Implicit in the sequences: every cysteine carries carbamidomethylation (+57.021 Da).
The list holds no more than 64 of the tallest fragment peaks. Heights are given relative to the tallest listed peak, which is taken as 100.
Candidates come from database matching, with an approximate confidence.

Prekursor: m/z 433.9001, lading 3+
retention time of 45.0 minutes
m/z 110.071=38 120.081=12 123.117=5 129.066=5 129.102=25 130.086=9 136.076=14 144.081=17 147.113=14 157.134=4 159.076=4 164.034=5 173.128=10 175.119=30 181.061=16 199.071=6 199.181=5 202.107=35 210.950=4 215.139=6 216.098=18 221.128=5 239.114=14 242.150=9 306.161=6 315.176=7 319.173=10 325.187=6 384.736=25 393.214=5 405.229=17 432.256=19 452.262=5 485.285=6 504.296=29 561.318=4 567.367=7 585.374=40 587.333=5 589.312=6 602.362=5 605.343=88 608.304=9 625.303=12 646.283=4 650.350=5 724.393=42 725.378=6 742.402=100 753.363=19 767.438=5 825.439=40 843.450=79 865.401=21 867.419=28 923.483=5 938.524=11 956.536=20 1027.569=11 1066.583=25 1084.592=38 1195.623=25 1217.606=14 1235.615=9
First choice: SQGALTHTVVMR
Reliability: confident
Close rivals: nothing close
Precursor error: +1.5 ppm
Intensity explained: 59%
Backbone bonds with an ion: 10 of 11
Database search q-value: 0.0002
Neutral mass: 1298.678 Da
Stretches of unproven order: S1-Q2
Ion assignments: imm. H at 110.07, internal-GA at 129.07, y1 at 175.12, b2-NH3 at 199.07, internal-LT at 215.14, b2 at 216.10, internal-TH at 239.11, internal-GAL at 242.15, y2 at 306.16, y3 at 405.23, y4 at 504.30, y5-H2O at 587.33, y5 at 605.34, y6-H2O at 724.39, y6-NH3 at 725.38, y6 at 742.40, y7-H2O at 825.44, y7 at 843.45, y8-H2O at 938.52, y8 at 956.54, y9 at 1027.57, y10-H2O at 1066.58, y10 at 1084.59, y11-NH3 at 1195.62

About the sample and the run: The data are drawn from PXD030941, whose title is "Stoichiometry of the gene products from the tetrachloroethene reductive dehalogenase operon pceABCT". Protease: trypsin. Measured on Orbitrap Exploris 480.